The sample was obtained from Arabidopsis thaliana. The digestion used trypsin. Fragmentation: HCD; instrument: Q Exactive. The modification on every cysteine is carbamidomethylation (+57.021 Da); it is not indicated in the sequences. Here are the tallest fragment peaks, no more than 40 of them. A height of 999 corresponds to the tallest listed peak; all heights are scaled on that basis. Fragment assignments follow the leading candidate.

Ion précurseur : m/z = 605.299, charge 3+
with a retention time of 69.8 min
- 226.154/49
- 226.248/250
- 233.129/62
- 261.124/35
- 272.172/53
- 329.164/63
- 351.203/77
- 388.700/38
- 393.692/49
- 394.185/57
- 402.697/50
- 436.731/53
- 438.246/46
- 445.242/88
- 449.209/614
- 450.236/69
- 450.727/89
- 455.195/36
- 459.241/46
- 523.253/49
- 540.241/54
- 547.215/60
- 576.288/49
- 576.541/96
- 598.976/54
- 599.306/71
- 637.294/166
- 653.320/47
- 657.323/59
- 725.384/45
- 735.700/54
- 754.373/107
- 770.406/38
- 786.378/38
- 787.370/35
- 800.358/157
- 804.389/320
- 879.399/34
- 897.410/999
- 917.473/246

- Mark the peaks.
  b2	226.154
int(PY-CO)	233.129
int(PY)	261.124
b6^2	329.164
y3	351.203
b7-H2O^2	393.692
b7-NH3^2	394.185
b7^2	402.697
int(KTNT)	445.242
y8^2	449.209
b8-H2O^2	450.236
b8-NH3^2	450.727
b8^2	459.241
y5	523.253
int(PYNGD)	547.215
y6	637.294
b6	657.323
b7-H2O	786.378
y7	800.358
b7	804.389
y8-H2O	879.399
y8	897.410
b8	917.473

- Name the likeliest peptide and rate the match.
  PKTNTDFLPYNGDGFK (prob. 99%)

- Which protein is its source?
  Oxygen-evolving enhancer protein 2-1, chloroplastic (PSBP1, Q42029), residues 89 to 104.

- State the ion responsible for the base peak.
  You are looking at y8 at m/z 897.410, which corresponds to the last 8 residues (PYNGDGFK), charge 1+.